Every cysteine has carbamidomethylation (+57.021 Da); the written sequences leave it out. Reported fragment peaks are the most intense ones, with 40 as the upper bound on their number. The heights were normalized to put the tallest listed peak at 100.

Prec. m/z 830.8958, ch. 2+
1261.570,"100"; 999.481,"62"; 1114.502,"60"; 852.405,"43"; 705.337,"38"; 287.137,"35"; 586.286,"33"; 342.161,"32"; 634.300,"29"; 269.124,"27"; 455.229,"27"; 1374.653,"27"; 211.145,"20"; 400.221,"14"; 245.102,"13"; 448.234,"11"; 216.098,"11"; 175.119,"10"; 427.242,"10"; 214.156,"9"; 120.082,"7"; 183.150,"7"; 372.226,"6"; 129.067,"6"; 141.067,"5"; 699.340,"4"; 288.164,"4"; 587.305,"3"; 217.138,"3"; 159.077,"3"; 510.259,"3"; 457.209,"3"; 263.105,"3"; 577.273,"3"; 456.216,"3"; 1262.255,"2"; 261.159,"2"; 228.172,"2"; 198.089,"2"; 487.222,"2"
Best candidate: ASQIFDFFAGECLR
ID confidence: near certain, 99%
Next best: none close
Formula: C75H109N19O22S
Calculated monoisotopic mass: 1659.7715 Da
Intensity explained: 74%
Backbone bonds with an ion: 11 of 13
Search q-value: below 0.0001
Protein match: Aldehyde dehydrogenase family protein (BruAb1_0205, Q57FH0)
Position in protein: 103-116
Measured neutral mass: 1659.777 Da
Marked peaks:
m/z 1261.570: y10
m/z 999.481: y8
m/z 1114.502: y9
m/z 852.405: y7
m/z 705.337: y6
m/z 287.137: b3
m/z 634.300: y5
m/z 269.124: b3-H2O
m/z 1374.653: y11
m/z 400.221: b4
m/z 448.234: y3
m/z 216.098: SQ internal
m/z 175.119: y1
m/z 120.082: immonium F
m/z 372.226: a4
m/z 129.067: AG internal
m/z 141.067: b2-H2O
m/z 159.077: b2
m/z 263.105: FD internal
m/z 577.273: y4
m/z 261.159: IF internal
m/z 198.089: SQ-H2O internal

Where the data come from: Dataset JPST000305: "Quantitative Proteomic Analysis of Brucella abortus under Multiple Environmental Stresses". This one is from Brucella abortus. Sample details: strain: 104-M; material: cells. The proteins had been digested by trypsin. Analysis was carried out on Q Exactive.